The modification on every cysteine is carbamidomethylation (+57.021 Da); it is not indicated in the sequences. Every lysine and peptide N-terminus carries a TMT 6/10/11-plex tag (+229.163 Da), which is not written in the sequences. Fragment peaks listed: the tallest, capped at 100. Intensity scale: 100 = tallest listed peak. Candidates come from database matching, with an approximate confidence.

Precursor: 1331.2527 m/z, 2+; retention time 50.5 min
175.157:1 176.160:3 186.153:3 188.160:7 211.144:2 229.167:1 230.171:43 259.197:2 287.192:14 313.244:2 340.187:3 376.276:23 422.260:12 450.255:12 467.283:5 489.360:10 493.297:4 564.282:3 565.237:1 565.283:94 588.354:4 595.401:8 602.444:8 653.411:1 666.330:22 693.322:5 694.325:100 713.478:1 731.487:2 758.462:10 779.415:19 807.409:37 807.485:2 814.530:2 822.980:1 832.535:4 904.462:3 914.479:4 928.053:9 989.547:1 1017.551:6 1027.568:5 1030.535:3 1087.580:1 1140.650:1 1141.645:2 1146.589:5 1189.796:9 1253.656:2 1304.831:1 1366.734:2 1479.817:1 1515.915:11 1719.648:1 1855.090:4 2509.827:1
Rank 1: GYDEIPLEPNDKTEILK (0.99)
Formula: C112[13C]12H200N23[15N]3O37; Source protein: Titin (Ttn, A2ASS6); Protein positions: 13130-13146; Taxon: Mus musculus; Neutral mass: 2660.491 Da; Order taken from the database: P9-N10
Identified fragments: 211.144 = internal IP | 230.171 = whole tag | 259.197 = a1 | 287.192 = b1 | 340.187 = internal EIP | 376.276 = y1 | 422.260 = a2 | 450.255 = b2 | 489.360 = y2 | 565.283 = b3 | 588.354 = internal KTE | 602.444 = y3 | 666.330 = a4 | 694.325 = b4 | 713.478 = y4-H2O | 731.487 = y4 | 758.462 = y9^2 | 779.415 = a5 | 807.409 = b5 | 814.530 = y5-H2O | 822.980 = y10^2 | 832.535 = y5 | 904.462 = b6 | 914.479 = internal PNDKTE | 928.053 = y12^2 | 989.547 = a7 | 1017.551 = b7 | 1030.535 = b14^2 | 1146.589 = b8 | 1189.796 = y6 | 1304.831 = y7 | 1515.915 = y9 | 1855.090 = y12

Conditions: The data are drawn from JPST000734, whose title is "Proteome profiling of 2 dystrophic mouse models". Organism(s): Mus musculus. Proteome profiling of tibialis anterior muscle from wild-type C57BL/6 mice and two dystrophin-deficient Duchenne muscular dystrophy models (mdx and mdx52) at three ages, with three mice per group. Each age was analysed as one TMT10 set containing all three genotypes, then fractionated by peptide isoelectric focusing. Sample conditions: strain: C57BL/6 background; material: tibialis anterior muscle; health: mixed: healthy and Duchenne muscular dystrophy models; time: 16 weeks of age; multiplexed genotypes: wild type, mdx, mdx52 (3 mice each); fraction: IEF fraction 29. Proteins were cut into peptides with trypsin. Fragment spectra were generated by HCD and measured on Q Exactive.